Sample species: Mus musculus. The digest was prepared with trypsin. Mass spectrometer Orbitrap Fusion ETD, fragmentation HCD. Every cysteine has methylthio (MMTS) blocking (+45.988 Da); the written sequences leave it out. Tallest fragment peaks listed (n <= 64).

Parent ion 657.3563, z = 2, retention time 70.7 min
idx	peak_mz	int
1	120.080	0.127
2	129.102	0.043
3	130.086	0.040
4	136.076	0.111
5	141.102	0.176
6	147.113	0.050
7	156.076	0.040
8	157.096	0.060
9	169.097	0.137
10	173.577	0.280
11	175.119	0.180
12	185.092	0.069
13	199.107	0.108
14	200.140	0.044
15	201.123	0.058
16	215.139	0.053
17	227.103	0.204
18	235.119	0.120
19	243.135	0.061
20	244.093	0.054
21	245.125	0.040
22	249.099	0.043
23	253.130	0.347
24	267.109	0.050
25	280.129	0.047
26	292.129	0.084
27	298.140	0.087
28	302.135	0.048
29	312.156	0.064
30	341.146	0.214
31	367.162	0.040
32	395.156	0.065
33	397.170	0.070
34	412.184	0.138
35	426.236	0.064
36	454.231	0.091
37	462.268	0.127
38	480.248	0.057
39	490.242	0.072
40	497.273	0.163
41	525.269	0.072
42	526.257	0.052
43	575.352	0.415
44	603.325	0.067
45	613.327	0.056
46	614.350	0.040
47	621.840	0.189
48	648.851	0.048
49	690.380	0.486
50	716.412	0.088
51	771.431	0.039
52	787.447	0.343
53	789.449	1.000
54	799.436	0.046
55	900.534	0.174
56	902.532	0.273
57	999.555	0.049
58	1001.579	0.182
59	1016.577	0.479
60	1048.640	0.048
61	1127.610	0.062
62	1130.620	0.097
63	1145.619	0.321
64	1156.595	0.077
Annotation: 141.102 a2+; 169.097 b2+; 175.119 y1+; 199.107 int PE-CO; 201.123 int LS; 227.103 int PE; 244.093 int EN; 245.125 y2-NH3+; 280.129 b3-H2O+; 298.140 b3+; 341.146 int PEN; 395.156 b4-NH3+; 412.184 b4+; 454.231 int PENI; 462.268 y4+; 497.273 a5+; 525.269 b5+; 575.352 y5+; 613.327 y11-NH3++; 621.840 y11++; 648.851 precursor-NH3++; 690.380 y6+; 771.431 y7-H2O+; 789.449 y7+; 902.532 y8+; 999.555 y9-NH3+; 1016.577 y9+; 1127.610 y10-H2O+; 1145.619 y10+
Match: APENIVDLSLSR
ID confidence: firm, 99%
Runners-up: none close
Modified residues: none; Error: -0.5 ppm; Backbone bonds with an ion: 9 of 11; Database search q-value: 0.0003; Neutral mass: 1312.698 Da; Termini: one end was not made by the enzyme